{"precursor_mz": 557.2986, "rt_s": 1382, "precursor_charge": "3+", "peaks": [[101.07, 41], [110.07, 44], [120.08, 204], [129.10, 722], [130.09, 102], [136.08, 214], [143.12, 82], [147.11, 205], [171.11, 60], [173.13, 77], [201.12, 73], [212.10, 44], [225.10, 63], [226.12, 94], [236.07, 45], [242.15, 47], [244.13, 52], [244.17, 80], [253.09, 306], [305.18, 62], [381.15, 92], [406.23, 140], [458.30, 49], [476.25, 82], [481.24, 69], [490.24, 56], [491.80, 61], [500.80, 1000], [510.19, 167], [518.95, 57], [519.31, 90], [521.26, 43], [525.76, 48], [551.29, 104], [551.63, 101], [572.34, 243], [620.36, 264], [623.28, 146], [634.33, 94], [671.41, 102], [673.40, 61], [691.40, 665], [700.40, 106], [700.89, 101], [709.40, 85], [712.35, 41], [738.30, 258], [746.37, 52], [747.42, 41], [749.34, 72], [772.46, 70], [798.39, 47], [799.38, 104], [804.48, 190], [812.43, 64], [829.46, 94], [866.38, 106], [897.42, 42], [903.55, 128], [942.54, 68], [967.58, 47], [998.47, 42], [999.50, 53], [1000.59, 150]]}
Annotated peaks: 147.11 (y1 +K) | 620.36 (y6) | 691.40 (y7 +A) | 804.48 (y8 +I) | 709.40 (y13++) | 518.95 (y14+++ +H) | 253.09 (b2 +DH) | 381.15 (b3 +Q) | 510.19 (b4 +E) | 623.28 (b5 +L) | 738.30 (b6 +D) | 490.24 (b8++ +KI) | 525.76 (b9++ +A) | 129.10 (y1-H2O) | 130.09 (y1-NH3) | 700.40 (y13-H2O++) | 700.89 (y13-NH3++) | 481.24 (b8-H2O++) | 225.10 (a2) | 551.29 (precursor-H2O+++) | 244.13 (int(DK)) | 101.07 (immonium Q) | 110.07 (immonium H)
Peptide: DHQELDKIAAITSTK [very strong]
Monoisotopic mass: 1668.8683 Da
Bonds covered: 10 of 14
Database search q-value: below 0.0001
From protein: Methylmalonyl-CoA mutase (Celly_0245, F0RH42)
Residues the ladder does not order: A10-T14

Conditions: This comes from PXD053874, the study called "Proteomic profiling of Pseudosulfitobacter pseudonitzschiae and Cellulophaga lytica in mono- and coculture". Species listed for the study: Cellulophaga lytica and Pseudosulfitobacter pseudonitzschiae. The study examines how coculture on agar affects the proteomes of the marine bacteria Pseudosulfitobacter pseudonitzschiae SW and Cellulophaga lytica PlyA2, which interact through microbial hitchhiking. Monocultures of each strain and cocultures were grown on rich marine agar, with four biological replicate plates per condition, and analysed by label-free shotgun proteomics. The digest was prepared with trypsin. The instrument in this experiment was Orbitrap Exploris 480; ions were fragmented by HCD.